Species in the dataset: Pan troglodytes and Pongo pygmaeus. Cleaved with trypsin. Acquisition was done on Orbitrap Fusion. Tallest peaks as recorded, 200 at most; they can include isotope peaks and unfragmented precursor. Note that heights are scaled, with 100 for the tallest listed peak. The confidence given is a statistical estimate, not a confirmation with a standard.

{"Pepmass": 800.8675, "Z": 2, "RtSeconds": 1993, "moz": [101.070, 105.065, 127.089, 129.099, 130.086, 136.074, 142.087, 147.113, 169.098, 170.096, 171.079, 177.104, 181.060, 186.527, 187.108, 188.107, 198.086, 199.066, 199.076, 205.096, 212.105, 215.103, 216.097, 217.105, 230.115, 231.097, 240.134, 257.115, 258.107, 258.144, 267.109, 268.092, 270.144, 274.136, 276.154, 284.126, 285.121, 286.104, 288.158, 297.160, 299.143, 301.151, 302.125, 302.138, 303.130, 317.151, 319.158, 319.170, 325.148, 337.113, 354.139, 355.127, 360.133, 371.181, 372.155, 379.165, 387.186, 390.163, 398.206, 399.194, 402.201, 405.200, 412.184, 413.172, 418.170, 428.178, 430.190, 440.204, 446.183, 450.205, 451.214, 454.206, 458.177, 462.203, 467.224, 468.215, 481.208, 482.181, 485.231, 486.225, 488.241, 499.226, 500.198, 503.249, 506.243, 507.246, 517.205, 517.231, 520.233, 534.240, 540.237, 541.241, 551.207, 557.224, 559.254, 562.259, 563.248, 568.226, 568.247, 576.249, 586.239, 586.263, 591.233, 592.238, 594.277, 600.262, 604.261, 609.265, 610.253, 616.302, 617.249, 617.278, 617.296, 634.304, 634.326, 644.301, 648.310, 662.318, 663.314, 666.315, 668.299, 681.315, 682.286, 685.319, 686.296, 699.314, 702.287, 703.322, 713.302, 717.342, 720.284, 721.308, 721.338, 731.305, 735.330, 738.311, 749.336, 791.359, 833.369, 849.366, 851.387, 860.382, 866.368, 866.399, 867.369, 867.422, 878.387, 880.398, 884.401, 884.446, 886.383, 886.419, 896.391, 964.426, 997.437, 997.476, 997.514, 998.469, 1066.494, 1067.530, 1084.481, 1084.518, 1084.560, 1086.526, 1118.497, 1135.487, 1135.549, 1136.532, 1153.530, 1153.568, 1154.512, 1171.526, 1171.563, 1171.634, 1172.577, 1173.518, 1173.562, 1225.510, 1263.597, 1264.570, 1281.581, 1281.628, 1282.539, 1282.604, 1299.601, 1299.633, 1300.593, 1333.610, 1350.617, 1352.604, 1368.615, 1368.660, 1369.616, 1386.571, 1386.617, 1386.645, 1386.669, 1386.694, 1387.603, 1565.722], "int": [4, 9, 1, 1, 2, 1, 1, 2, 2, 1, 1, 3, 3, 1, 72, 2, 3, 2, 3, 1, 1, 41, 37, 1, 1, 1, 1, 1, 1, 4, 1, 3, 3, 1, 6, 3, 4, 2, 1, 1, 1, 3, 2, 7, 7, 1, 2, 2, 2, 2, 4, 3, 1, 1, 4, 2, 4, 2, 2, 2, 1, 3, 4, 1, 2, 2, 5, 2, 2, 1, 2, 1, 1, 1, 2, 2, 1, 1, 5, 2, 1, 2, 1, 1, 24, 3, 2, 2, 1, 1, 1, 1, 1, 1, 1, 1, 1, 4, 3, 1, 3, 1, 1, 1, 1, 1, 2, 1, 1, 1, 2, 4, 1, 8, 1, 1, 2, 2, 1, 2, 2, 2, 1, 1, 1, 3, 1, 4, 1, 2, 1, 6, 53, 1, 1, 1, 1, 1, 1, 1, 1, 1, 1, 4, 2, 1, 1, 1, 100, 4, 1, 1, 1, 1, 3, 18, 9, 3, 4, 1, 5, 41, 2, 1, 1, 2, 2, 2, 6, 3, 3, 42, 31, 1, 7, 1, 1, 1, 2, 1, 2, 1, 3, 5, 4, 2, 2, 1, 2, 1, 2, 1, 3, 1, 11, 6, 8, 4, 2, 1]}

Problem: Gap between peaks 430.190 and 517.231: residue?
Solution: gap=87.041; residue=serine (S); residue mass=87.032

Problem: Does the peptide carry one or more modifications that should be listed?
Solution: No modification to report.

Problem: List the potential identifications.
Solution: DVSQSSIYSQTEEK, probability 99%

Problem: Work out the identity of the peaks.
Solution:
y1 147.113
y2 276.154
y3 405.200
y4 506.243
y5 634.304
y6 721.338
y7 884.401
y8 997.476
y9 1084.518
y10 1171.563
y11 1299.601
y12 1386.645
b2 215.103
b3 302.138
b4 430.190
b5 517.231
b6 604.261
b7 717.342
b8 880.398
y1-NH3 130.086
y2-H2O 258.144
y3-H2O 387.186
y4-H2O 488.241
y5-H2O 616.302
y5-NH3 617.278
y6-H2O 703.322
y7-H2O 866.399
y7-NH3 867.369
y9-H2O 1066.494
y9-NH3++ 534.240
y10-H2O 1153.530
y10-NH3 1154.512
y11-H2O 1281.581
y11-NH3 1282.604
y12-H2O 1368.615
y12-NH3 1369.616
y12-NH3++ 685.319
b3-H2O 284.126
b4-H2O 412.184
b4-NH3 413.172
b5-NH3 500.198
b6-H2O 586.239
a2 187.108
a3 274.136
a4 402.201
int. SQ-H2O 198.086
int. QT-H2O 212.105
int. SQ 216.097
int. QT 230.115
int. TE 231.097
int. SSI-H2O 270.144
int. SQS-H2O 285.121
int. SSI 288.158
int. SQS 303.130
int. YSQ 379.165
int. SQSS 390.163
Imm-Q 101.070
Imm-Y 136.074
y4 13C 507.246

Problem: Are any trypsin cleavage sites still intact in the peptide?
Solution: Zero.

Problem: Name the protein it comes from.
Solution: Semenogelin I isoform a preproprotein (SEMG1, A4K2P2, Pan troglodytes), residues 308 to 321; the same sequence is also encoded elsewhere (other genes: 1).

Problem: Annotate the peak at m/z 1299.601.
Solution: The peak at m/z 1299.601 comes from y11, that is, the last 11 residues (QSSIYSQTEEK), charge 1+.

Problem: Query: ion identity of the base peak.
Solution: Ion y7 is the peak at m/z 884.401: the last 7 residues (YSQTEEK), charge 1+.